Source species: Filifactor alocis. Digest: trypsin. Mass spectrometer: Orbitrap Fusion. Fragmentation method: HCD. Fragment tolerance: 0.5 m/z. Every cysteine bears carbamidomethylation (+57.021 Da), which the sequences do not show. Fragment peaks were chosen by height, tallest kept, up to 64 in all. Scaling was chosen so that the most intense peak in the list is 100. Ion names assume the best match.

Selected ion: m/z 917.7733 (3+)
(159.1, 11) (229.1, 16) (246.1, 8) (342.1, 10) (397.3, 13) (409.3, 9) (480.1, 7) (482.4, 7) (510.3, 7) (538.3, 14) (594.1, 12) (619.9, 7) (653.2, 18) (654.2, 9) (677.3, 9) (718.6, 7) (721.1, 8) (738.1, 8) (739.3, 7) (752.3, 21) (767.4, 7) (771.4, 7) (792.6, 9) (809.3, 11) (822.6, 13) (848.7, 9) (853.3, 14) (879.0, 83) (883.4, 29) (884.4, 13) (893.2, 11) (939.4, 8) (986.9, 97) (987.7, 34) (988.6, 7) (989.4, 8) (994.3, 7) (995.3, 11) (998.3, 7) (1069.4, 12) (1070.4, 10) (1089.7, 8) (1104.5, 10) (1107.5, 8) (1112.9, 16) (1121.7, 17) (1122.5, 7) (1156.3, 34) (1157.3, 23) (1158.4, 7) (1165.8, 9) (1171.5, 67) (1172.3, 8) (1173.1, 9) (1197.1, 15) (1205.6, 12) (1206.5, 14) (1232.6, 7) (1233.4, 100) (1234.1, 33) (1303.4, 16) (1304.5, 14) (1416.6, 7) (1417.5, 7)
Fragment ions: 246.1 (y(2)); 409.3 (y(3)); 538.3 (y(4)); 653.2 (y(5)); 752.3 (y(6)); 883.4 (y(7)); 1069.4 (y(8)); 1156.3 (y(9)); 1303.4 (y(10)); 1416.6 (y(11)); 1121.7 (y(19)++); 1205.6 (y(21)++); 342.1 (b(3)); 510.3 (b(5)); 1107.5 (b(20)++); 229.1 (b(2) or y(2)-NH3); 159.1 (imm(W)); 654.2 (y(5) M+1); 884.4 (y(7) M+1); 1070.4 (y(8) M+1); 1304.5 (y(10) M+1); 1417.5 (y(11) M+1)
ID: IDIPAPDVNTNGQIM[Oxidation]SWMVDEYVK
Certainty: 99%
Alternatives: none found
Mods: oxidation on M15; Monoisotopic mass: 2750.2932 Da; Precursor error: +1.8 ppm; Bonds covered: 12 of 23; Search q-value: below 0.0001